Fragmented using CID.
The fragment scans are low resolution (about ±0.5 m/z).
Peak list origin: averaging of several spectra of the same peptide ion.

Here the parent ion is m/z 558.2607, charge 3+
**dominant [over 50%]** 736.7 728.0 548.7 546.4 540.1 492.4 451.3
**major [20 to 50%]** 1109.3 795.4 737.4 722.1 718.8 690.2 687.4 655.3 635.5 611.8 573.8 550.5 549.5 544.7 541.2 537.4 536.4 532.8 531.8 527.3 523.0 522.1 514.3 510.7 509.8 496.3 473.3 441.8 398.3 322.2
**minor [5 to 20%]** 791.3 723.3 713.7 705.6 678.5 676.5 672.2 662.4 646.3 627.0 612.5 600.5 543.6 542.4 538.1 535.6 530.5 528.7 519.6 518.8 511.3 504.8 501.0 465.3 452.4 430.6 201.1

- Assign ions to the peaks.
  y2 +FR (322.2), y3 +E (451.3), y5 +AL (635.5), y6 +C(cam) (795.4), y6++ (398.3), y7++ +S (441.8), y8++ +T (492.4), y9++ +Y (573.8), y10++ +Y (655.3), y11++ +Y (736.7), b2 +SL (201.1), b4 +YY (527.3), b5 +Y (690.2), b6 +T (791.3), b9 +SC(cam)A (1109.3), b10++ +L (611.8), b11++ +E (676.5), b9-H2O++ or y4-H2O (546.4), y3 iso1 (452.4)

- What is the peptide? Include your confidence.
  SLYYYTSC(cam)ALEFR [0.99]

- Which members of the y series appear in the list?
  y2, y3, y5, y6, y7, y8, y9, y10 and y11.

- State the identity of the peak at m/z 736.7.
  That's y11++ at m/z 736.7, in other words the last 11 residues (YYYTSCALEFR), charge 2+.